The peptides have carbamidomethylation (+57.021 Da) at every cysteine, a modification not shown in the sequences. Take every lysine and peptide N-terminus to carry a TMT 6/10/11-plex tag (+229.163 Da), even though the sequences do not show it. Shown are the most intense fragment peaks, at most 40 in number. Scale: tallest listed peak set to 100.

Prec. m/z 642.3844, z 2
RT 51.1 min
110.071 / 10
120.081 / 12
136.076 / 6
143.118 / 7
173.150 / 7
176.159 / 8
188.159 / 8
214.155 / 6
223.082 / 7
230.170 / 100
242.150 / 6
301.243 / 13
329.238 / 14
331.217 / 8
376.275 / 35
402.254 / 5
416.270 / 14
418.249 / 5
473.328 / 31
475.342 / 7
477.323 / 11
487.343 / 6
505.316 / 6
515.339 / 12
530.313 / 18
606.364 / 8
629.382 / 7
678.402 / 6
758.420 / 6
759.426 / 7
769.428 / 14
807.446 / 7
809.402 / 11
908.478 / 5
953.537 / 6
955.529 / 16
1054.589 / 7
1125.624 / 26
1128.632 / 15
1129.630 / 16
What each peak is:
mz,ion
136.076,Imm-Y
230.170,cleaved tag
301.243,a1
329.238,b1
376.275,y1
416.270,b2
477.323,y2
487.343,a3
515.339,b3
606.364,y3
678.402,b4
769.428,y4
807.446,b5
955.529,y6
Potential peptides:
  VSVYETK, probability 99%
Modified residues: only the fixed ones | Formula: C53[13C]8H100N10[15N]2O17 | Share of listed intensity explained: 50% | Backbone bonds with an ion: 6 of 6 | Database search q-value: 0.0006 | Protein: Protein purity of essence (poe, Q9VLT5) | Position in protein: 98-104 | Protein's organism: Drosophila melanogaster

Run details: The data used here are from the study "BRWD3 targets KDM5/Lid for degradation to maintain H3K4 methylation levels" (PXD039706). organism=Drosophila melanogaster. Experimental condition: material: embryos; time: 18-24 h after egg laying; extract: anti-HA immunoprecipitation; mixed conditions: BRWD3-HA IP and Oregon-R control IP, 3 replicates each. The proteins underwent trypsin digestion. The measurements used Orbitrap Fusion as the mass spectrometer and HCD for fragmentation.